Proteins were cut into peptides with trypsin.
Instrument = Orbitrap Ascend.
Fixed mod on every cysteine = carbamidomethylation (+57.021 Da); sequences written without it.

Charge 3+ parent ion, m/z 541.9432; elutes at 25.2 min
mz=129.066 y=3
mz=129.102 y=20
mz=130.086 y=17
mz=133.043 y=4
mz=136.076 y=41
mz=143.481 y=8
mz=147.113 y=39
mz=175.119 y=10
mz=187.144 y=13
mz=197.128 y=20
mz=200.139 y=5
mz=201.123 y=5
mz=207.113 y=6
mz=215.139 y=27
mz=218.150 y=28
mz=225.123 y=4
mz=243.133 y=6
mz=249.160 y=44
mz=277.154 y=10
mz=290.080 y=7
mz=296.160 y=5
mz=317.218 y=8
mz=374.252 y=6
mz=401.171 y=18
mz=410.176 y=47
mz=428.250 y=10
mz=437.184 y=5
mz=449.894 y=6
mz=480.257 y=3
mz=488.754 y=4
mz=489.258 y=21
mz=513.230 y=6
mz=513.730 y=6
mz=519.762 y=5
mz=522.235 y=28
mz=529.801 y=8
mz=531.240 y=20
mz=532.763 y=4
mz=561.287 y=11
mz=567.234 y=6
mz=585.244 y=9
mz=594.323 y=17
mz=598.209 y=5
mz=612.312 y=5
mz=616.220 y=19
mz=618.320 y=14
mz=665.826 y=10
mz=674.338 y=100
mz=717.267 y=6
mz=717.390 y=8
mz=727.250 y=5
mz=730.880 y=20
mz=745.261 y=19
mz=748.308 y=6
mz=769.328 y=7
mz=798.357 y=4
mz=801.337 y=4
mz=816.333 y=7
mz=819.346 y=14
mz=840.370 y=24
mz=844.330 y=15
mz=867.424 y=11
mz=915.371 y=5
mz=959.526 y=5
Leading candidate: YLCEVNKVEDAKR
Confidence: very strong
Competing matches: none in contention
Mods: only the fixed ones; Molecular formula: C69H114N20O23S; Theoretical neutral mass: 1622.8086 Da; Precursor mass error: -0.5 ppm; Share of listed intensity explained: 35%; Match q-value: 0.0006; Observed mass: 1622.808 Da; Order not shown by the fragments: N6-K7, E9-D10, A11-K12
Labelled peaks: 674.338: y11 2+ | 249.160: a2 | 136.076: Y immonium | 730.880: y12 2+ | 594.323: y10 2+ | 618.320: y5 | 277.154: b2 | 665.826: y11-NH3 2+ | 175.119: y1 | 717.390: y6 | 529.801: y9 2+ | 374.252: y3 | 449.894: y11 3+ | 437.184: b3 | 959.526: y8 | 133.043: C(cam) immonium